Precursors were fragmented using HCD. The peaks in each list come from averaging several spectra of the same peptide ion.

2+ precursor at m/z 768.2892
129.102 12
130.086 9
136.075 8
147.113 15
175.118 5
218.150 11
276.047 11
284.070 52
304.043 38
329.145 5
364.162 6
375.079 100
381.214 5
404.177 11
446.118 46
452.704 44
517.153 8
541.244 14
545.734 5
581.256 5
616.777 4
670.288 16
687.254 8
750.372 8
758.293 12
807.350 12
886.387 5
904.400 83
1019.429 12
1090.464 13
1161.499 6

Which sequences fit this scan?
1) C[Pyro-carbamidomethyl]C[Carbamidomethyl]AAADPHEC[Carbamidomethyl]YAK	99%

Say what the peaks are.
129.102: y1-H2O | 130.086: y1-NH3 | 136.075: immonium Y | 147.113: y1 | 218.150: y2 | 276.047: a2 | 304.043: b2 | 329.145: int AAAD | 364.162: int PHE | 375.079: b3 | 381.214: y3 | 404.177: y6(2+) | 446.118: b4 | 452.704: y7(2+) | 517.153: b5 | 541.244: y4 | 545.734: y9(2+) | 581.256: y10(2+) | 616.777: y11(2+) | 670.288: y5 | 687.254: int PHEC[Carbamidomethyl]Y | 758.293: int PHEC[Carbamidomethyl]YA | 807.350: y6 | 886.387: y7-H2O | 904.400: y7 | 1019.429: y8 | 1090.464: y9 | 1161.499: y10

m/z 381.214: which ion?
m/z 381.214 is assigned as y3, that is, the last 3 residues (YAK), charge 1+.

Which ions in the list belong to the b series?
b2, b3, b4 and b5.

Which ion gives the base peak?
m/z 375.079 is due to b3, that is, the first 3 residues (CCA), charge 1+.